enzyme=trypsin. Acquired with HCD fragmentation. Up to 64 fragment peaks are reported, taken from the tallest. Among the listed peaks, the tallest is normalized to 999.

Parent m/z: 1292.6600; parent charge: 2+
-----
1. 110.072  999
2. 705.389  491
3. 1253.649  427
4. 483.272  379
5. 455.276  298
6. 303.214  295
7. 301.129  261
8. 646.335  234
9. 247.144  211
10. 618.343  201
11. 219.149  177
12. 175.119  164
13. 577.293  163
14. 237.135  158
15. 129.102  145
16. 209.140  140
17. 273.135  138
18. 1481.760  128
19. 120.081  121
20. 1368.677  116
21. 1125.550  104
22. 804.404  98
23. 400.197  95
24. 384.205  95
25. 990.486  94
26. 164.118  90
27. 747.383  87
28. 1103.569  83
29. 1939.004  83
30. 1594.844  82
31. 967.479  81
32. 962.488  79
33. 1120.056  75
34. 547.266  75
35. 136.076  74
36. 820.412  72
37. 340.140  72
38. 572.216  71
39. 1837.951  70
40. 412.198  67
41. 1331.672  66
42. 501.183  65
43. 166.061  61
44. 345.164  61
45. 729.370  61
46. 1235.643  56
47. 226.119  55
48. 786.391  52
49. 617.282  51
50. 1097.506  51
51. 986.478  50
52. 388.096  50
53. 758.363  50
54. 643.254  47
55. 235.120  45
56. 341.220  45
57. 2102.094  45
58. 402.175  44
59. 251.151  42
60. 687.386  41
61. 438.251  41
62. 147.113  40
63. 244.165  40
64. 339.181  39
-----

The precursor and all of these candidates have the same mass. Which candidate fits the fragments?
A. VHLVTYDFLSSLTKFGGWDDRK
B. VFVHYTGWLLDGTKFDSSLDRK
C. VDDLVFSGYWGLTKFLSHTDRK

Choice B (VFVHYTGWLLDGTKFDSSLDRK).

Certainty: 99%
Assignments: 110.072 is H immonium, 120.081 is F immonium, 129.102 is y1-H2O, 136.076 is Y immonium, 147.113 is y1, 209.140 is internal VH-CO, 219.149 is a2, 237.135 is internal VH, 247.144 is b2, 273.135 is internal HY-CO, 301.129 is internal HY, 303.214 is y2, 384.205 is internal FVH, 400.197 is internal VHY, 402.175 is internal HYT, 455.276 is a4, 483.272 is b4, 547.266 is internal FVHY, 618.343 is a5, 646.335 is b5, 687.386 is y6-H2O, 705.389 is y6, 729.370 is b6-H2O, 747.383 is b6, 786.391 is b7-H2O, 804.404 is b7, 820.412 is y7, 962.488 is a8, 967.479 is y8, 990.486 is b8, 1103.569 is b9, 1120.056 is y19^2, 1235.643 is y11-H2O, 1253.649 is y11, 1331.672 is b11, 1368.677 is y12, 1481.760 is y13, 1594.844 is y14, 1837.951 is y16, 1939.004 is y17